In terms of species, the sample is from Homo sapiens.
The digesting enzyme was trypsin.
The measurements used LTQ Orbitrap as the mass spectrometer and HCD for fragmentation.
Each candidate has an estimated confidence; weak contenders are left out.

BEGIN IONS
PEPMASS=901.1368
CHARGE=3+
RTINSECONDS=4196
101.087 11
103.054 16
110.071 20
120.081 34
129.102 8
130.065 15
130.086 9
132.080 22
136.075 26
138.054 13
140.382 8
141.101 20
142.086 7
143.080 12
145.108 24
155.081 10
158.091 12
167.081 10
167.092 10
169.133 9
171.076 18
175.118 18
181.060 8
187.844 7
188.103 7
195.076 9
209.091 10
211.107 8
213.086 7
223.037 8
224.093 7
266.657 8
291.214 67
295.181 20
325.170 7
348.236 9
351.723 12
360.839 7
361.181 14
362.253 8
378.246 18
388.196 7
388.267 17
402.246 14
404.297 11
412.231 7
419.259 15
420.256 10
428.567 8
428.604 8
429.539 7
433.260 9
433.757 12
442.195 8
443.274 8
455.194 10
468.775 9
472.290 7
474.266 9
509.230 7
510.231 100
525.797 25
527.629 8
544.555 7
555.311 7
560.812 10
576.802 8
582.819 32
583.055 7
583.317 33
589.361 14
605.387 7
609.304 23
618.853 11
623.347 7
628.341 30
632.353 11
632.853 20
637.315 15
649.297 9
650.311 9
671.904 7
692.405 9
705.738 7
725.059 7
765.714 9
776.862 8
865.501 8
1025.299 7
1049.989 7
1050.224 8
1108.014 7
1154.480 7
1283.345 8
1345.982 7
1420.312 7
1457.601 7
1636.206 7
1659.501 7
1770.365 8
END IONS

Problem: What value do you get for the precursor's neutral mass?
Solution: 2700.389 Da = 3 × (m/z − 1.00728).

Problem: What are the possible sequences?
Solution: (itraq4)-K(itraq4)D(cam)LYANNVLSGGTTMYPGIADR
Probability correct: 0.90

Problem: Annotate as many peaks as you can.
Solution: 136.075 (imm Y); 145.108 (cleaved tag); 158.091 (y1-17); 175.118 (y1); 295.181 (b2^2+); 351.723 (b3^2+); 361.181 (y3); 433.260 (b4^2+); 468.775 (b5^2+); 474.266 (y4); 525.797 (b6^2+); 582.819 (b7^2+); 583.317 (b7^2+ 13C); 589.361 (b2); 623.347 (b8-18^2+); 628.341 (y6); 632.353 (b8^2+); 865.501 (b4)

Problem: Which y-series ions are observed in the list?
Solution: y1, y3, y4 and y6.

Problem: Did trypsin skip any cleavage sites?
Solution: n = 1; after K1.